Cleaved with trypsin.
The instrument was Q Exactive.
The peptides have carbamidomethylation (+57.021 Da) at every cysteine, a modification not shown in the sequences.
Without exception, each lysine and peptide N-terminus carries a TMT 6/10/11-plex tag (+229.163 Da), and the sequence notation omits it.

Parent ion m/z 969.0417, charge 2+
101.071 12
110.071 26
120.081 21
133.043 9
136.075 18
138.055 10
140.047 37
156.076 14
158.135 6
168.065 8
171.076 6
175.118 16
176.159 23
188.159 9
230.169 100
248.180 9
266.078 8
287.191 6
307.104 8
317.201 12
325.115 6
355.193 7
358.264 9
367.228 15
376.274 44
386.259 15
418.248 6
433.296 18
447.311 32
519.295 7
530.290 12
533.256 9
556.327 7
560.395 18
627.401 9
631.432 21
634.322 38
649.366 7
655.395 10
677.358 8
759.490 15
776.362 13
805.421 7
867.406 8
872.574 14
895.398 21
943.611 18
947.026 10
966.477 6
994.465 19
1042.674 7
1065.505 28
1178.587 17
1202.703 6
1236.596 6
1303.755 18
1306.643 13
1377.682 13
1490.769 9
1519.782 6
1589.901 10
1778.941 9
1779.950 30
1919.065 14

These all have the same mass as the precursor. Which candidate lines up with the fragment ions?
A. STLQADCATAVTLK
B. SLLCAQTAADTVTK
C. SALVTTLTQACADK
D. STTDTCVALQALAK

D; STTDTCVALQALAK. Matches among the b and y ions: 3 for A, 2 for B, 2 for C and 21 for D.

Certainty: 99%
Fragment annotation: 101.071 Imm-Q; 133.043 Imm-C(cam); 230.169 cleaved tag; 317.201 b1; 358.264 y1-H2O; 376.274 y1; 418.248 b2; 447.311 y2; 519.295 b3; 560.395 y3; 631.432 y4; 634.322 b4; 759.490 y5; 867.406 a6; 872.574 y6; 895.398 b6; 943.611 y7; 966.477 a7; 994.465 b7; 1042.674 y8; 1065.505 b8; 1178.587 b9; 1202.703 y9; 1303.755 y10; 1306.643 b10; 1377.682 b11; 1490.769 b12